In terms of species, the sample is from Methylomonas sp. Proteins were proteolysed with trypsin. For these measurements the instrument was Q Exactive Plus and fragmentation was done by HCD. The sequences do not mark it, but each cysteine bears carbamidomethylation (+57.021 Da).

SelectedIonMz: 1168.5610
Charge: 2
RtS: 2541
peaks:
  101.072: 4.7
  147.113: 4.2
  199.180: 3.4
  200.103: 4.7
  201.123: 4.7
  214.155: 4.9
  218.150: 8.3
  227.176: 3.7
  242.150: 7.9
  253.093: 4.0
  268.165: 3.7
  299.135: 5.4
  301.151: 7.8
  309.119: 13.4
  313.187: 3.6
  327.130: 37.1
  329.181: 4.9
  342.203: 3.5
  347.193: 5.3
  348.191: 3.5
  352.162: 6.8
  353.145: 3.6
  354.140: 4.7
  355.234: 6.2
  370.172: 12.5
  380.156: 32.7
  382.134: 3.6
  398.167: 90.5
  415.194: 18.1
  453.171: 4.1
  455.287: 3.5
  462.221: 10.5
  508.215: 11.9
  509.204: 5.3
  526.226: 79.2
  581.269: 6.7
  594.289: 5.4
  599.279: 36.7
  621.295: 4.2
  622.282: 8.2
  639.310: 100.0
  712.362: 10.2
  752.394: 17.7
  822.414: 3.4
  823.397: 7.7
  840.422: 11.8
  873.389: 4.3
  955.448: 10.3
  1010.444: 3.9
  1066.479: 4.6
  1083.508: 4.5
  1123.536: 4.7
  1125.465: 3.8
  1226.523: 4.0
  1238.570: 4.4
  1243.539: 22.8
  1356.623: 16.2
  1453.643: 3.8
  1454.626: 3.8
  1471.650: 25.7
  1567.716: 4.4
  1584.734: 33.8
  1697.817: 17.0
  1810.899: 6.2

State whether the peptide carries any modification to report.
Yes, the following: cyclisation to pyroglutamate on the N-terminus.

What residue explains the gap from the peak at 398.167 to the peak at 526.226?
It works out to 128.059, which fits glutamine (Q) (residue mass 128.059).

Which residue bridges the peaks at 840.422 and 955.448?
For a gap of 115.026, the match is aspartate (D), with residue mass 115.027.

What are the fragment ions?
y1 +K at 147.113 | y2 +A at 218.150 | y3 +E at 347.193 | y4 +D at 462.221 | y5 +H at 599.279 | y6 +I at 712.362 | y7 +Q at 840.422 | y8 +D at 955.448 | y9 +Q at 1083.508 | y10 +C at 1243.539 | y11 +I at 1356.623 | y12 +D at 1471.650 | y13 +L at 1584.734 | y14 +I at 1697.817 | y15 +L at 1810.899 | b3 +(pyro)-QNT at 327.130 | b4 +A at 398.167 | b5 +Q at 526.226 | b6 +L at 639.310 | b7 +I at 752.394 | y2-NH3 at 201.123 | y3-H2O at 329.181 | y5-H2O at 581.269 | y7-H2O at 822.414 | y7-NH3 at 823.397 | y9-NH3 at 1066.479 | y10-NH3 at 1226.523 | y12-H2O at 1453.643 | y12-NH3 at 1454.626 | y13-NH3 at 1567.716 | b3-H2O at 309.119 | b4-H2O at 380.156 | b5-H2O at 508.215 | b5-NH3 at 509.204 | b6-H2O at 621.295 | a3 at 299.135 | a4 at 370.172 | int. LI-CO at 199.180 | int. AQ at 200.103 | int. QL-CO at 214.155 | int. LI at 227.176 | int. QL at 242.150 | int. HD at 253.093 | int. TAQ at 301.151 | int. AQL at 313.187 | int. ILD at 342.203 | int. QLI at 355.234 | int. HDE at 382.134 | int. NTAQ at 415.194 | int. HDEA at 453.171 | int. LILD at 455.287 | imm. Q at 101.072

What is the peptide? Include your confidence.
1. (pyro)-QNTAQLILDICQDQIHDEAK	0.99